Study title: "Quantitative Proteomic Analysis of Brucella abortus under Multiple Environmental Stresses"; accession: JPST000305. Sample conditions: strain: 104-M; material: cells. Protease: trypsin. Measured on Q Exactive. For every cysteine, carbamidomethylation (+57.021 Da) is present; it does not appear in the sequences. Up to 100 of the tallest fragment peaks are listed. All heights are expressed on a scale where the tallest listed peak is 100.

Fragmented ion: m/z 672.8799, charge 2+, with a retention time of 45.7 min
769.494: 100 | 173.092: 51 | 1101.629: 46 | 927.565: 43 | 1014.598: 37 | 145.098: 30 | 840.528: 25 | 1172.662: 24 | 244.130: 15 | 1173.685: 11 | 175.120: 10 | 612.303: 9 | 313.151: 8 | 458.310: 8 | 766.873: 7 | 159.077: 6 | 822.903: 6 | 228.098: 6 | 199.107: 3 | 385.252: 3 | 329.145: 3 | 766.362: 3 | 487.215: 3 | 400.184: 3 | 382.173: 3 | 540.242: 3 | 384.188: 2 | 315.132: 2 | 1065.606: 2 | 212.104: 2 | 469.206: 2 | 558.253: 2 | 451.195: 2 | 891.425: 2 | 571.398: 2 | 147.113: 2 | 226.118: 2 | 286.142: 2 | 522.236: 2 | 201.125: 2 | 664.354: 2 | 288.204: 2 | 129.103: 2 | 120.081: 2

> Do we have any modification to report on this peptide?
No modification to report.

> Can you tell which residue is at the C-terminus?
Arginine, R.

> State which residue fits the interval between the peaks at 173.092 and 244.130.
A residue mass of 71.037, that of alanine (A), matches the observed gap of 71.038.

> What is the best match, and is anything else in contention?
TAASSSAPTLGIIR 0.99

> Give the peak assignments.
769.494 y7; 173.092 b2; 1101.629 y11; 927.565 y9; 1014.598 y10; 145.098 a2; 840.528 y8; 1172.662 y12; 244.130 b3; 175.120 y1; 313.151 b4-H2O; 458.310 y4; 159.077 internal AS; 199.107 internal PT; 385.252 y7(2+); 487.215 b6-H2O; 400.184 b5-H2O; 558.253 b7-H2O; 571.398 y5; 226.118 b3-H2O; 288.204 y2